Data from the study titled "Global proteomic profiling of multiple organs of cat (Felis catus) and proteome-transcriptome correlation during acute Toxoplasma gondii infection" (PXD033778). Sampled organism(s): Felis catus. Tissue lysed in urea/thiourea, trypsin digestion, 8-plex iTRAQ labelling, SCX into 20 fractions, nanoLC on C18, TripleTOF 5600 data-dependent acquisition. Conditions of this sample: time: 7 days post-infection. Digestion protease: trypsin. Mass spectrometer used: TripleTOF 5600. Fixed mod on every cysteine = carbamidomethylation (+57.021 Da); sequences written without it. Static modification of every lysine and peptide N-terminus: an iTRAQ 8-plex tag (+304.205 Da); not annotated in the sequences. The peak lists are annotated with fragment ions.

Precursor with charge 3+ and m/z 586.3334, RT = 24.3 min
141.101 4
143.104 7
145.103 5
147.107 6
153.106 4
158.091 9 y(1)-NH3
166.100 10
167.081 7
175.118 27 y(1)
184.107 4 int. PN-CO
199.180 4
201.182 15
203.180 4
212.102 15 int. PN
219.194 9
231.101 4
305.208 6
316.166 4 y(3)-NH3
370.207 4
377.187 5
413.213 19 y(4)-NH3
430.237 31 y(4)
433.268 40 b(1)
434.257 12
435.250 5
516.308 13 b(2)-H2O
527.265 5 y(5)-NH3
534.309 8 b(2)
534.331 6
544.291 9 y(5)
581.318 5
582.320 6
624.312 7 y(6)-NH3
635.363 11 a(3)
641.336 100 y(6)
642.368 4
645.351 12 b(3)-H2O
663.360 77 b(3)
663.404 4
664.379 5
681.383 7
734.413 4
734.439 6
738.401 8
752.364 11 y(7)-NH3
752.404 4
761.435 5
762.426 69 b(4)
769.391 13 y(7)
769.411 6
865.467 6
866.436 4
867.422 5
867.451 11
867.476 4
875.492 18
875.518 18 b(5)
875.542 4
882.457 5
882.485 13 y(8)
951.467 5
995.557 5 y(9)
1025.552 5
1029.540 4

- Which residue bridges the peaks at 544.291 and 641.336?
  The difference is 97.045, which corresponds to proline (P), residue mass 97.053.

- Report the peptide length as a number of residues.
  Residue count: 13.

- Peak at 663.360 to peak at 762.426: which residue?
  That is a gap of 99.066, so it matches valine (V) (residue mass 99.068).

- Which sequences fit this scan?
  QTEVLLQPNPSAR - 99%

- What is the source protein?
  BAR domain-containing protein (SH3GLB2, A0ABI8AJJ3), residues 59 to 71.

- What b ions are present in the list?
  b1, b2, b3, b4 and b5.

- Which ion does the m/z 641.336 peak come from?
  mz=641.336; ion=y(6); description=the last 6 residues (PNPSAR), charge 1+

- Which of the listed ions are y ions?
  y1, y4, y5, y6, y7, y8 and y9.